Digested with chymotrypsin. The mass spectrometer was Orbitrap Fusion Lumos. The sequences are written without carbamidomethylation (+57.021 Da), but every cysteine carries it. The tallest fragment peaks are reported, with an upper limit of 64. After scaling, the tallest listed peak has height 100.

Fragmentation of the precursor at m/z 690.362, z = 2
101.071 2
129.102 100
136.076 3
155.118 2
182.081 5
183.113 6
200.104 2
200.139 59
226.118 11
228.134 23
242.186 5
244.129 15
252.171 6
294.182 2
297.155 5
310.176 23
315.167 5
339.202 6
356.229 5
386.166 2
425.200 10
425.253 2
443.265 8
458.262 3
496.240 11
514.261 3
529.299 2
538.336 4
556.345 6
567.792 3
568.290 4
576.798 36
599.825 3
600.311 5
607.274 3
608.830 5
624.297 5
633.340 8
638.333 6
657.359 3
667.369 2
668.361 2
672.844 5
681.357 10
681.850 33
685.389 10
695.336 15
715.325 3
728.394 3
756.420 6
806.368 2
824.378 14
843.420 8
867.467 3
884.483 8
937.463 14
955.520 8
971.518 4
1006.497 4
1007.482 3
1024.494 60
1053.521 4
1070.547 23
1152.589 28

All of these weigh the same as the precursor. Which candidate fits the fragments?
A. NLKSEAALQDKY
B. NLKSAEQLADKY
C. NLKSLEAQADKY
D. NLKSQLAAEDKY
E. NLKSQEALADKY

C.

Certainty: 99%
Ions assigned: immonium Q 101.07, immonium Y 136.08, y1 182.08, internal AQ 200.10, a2 200.14, b2 228.13, internal LK 242.19, internal DK 244.13, y2 310.18, internal ADK 315.17, b3-17 339.20, b3 356.23, internal AQAD 386.17, y3 425.20, b4-18 425.25, b4 443.27, internal KSLE 458.26, y4 496.24, b5-18 538.34, b5 556.35, y10-18(2+) 567.79, y10-17(2+) 568.29, y10(2+) 576.80, b11(2+) 599.83, y5-17 607.27, y5 624.30, y11(2+) 633.34, b6-17 668.36, parent-18(2+) 681.36, parent-17(2+) 681.85, b6 685.39, y6 695.34, b7 756.42, y7-18 806.37, y7 824.38, b8 884.48, y8 937.46, b9 955.52, y9 1024.49, b10-17 1053.52, b10 1070.55, y10 1152.59